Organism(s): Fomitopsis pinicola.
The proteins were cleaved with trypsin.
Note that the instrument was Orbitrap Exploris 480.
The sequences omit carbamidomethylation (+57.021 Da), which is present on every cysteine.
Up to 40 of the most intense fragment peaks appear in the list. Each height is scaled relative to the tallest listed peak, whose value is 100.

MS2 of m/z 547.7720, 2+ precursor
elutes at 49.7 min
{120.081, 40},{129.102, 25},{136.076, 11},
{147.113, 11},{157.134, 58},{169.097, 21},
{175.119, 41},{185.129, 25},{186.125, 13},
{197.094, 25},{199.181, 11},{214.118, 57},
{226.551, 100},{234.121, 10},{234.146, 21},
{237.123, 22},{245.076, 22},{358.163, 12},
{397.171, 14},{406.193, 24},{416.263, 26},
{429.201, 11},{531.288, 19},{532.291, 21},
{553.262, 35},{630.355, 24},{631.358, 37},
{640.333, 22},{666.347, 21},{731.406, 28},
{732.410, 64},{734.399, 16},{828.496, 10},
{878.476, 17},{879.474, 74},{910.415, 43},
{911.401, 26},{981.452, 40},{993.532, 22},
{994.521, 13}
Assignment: IADELFGDSK - 99%
Formula: C48H75N11O18 | Monoisotopic mass: 1093.5292 Da | Mass error: +0.3 ppm | Explained intensity: 32% | Cleavages seen: 7 of 9 | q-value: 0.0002 | From protein: Dienelactone hydrolase domain-containing protein (FOMPIDRAFT_97218, S8E9J1) | Residues: 198-207
Annotation:
y1 +K: 147.113
y2 +S: 234.146
y4 +GD: 406.193
y5 +F: 553.262
y6 +L: 666.347
y8 +DE: 910.415
y9 +A: 981.452
b2 +IA: 185.129
b4 +DE: 429.201
y1-H2O: 129.102
a2: 157.134
internal DEL: 358.163
immonium F: 120.081
Probable co-eluting peptide: VNFTVDQIR/2 at m/z 546.30, with y1 175.119, b2 214.118, y3 416.263, y4 531.288, y5 630.355, y6 731.406, y7 878.476